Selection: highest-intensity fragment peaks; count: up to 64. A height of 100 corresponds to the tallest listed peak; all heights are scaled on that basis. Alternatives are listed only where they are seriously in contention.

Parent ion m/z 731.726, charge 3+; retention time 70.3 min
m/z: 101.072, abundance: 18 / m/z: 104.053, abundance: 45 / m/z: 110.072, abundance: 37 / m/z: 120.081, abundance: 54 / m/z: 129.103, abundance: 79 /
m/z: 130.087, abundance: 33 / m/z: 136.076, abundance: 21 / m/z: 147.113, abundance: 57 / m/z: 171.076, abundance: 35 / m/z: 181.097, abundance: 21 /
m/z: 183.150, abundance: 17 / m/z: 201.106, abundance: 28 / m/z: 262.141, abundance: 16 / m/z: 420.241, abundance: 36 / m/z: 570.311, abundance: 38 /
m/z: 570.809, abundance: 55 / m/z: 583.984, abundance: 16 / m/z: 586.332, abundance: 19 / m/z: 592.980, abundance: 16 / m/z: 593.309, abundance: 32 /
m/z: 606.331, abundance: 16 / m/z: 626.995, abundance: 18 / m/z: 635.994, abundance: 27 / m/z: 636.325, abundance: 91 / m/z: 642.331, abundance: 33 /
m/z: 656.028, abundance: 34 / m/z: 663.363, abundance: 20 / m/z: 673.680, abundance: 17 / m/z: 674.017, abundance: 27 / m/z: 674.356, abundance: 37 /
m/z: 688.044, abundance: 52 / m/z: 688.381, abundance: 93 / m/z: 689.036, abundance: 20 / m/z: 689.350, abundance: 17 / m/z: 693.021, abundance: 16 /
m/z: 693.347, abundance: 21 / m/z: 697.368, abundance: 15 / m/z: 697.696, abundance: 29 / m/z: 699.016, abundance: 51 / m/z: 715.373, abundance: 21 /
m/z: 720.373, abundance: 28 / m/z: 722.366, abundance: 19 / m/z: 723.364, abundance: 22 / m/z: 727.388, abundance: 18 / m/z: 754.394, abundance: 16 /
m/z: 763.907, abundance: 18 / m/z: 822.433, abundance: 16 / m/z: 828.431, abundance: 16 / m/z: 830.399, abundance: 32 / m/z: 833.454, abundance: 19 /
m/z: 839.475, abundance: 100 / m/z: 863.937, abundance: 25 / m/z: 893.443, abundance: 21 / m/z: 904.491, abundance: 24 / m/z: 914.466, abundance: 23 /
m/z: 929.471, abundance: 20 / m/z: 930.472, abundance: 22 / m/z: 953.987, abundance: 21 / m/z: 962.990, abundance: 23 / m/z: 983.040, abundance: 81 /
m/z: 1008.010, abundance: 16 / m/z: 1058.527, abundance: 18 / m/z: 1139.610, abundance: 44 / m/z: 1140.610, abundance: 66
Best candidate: MPPVLEERKPINDVLAEDK
P(correct): 0.90
Modified residues: none; Formula: C96H161N25O31S; Monoisotopic mass: 2192.1511 Da; Backbone bonds with an ion: 6 of 18; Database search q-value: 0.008; Organism: Mus musculus; Observed mass: 2192.156 Da; Order not shown by the fragments: P3-L5, E7-E17
Marked peaks:
147.113: y1 +K
262.141: y2 +D
763.907: y13 2+
828.431: y14 2+ +E
983.040: y17 2+ +PVL
688.044: y18 3+ +P
129.103: y1-H2O
130.087: y1-NH3
201.106: a2
104.053: M immonium
688.381: y18 3+ iso1

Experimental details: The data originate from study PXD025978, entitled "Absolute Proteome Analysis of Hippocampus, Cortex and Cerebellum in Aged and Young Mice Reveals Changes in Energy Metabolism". The origin of the sample is Mus musculus. Sample conditions: strain: C57BL/10J; extract: SDS lysate, MED FASP LysC and trypsin digest. Digestion protease: trypsin. Acquired on Q Exactive HF with HCD.